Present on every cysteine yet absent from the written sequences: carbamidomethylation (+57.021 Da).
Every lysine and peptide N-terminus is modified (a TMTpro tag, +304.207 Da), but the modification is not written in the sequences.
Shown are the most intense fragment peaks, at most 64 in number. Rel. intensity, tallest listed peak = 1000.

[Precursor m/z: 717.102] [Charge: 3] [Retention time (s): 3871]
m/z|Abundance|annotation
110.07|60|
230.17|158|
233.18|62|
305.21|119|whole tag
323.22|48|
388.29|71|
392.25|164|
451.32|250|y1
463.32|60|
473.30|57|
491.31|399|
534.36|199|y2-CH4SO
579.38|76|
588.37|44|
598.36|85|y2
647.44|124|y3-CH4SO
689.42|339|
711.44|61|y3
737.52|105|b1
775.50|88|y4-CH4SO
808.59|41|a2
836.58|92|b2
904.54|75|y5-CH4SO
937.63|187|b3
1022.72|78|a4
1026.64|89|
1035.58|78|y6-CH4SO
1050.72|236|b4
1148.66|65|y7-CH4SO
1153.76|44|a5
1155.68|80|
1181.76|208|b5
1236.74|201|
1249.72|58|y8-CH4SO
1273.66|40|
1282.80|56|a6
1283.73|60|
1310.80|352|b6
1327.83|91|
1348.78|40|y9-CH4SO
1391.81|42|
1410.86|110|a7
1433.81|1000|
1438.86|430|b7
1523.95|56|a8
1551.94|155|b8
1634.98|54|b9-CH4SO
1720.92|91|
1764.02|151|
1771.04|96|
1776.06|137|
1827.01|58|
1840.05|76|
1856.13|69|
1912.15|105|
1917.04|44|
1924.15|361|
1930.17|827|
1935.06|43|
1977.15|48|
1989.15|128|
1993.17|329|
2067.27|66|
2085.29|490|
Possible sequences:
- KVTLMEQLM[Oxidation]K, high, 99%
Molecular formula: C77[13C]21H172N16[15N]6O25S2 | Share of listed intensity explained: 36% | Backbone bonds with an ion: 9 of 9

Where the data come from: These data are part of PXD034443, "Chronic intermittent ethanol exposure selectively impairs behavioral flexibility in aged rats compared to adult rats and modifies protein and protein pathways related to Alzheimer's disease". The sample analysed here came from Rattus norvegicus. The enzyme used for digestion was trypsin. The instrument was Q Exactive HF.